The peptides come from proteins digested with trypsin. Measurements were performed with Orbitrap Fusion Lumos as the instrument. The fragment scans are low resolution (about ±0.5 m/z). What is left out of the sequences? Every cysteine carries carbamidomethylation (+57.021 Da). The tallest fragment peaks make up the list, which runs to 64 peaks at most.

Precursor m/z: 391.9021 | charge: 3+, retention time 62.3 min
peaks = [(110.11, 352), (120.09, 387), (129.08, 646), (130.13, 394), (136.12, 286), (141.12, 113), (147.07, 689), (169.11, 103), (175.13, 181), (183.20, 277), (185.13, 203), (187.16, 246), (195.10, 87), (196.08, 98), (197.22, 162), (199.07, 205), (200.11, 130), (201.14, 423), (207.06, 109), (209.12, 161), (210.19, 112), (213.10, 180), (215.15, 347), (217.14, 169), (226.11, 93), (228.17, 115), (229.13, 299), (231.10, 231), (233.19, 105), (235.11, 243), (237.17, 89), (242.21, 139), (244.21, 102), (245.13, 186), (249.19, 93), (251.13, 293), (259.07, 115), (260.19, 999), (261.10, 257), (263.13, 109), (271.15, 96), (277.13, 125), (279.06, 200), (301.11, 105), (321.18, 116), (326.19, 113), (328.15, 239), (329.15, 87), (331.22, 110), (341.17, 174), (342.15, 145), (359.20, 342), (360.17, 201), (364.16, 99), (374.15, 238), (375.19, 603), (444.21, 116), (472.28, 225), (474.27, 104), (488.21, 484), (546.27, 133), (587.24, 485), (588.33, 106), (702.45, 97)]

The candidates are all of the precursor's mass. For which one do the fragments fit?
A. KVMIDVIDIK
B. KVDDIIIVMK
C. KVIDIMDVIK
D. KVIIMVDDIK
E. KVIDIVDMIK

A, peptide KVMIDVIDIK.

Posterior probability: 99%
Fragment assignments: {"129.08": "y1-H2O", "147.07": "y1", "228.17": "b2", "260.19": "y2", "331.22": "a3", "341.17": "b3-H2O", "359.20": "b3", "375.19": "y3", "472.28": "b4", "488.21": "y4", "587.24": "b5", "588.33": "b5 M+1", "702.45": "y6"}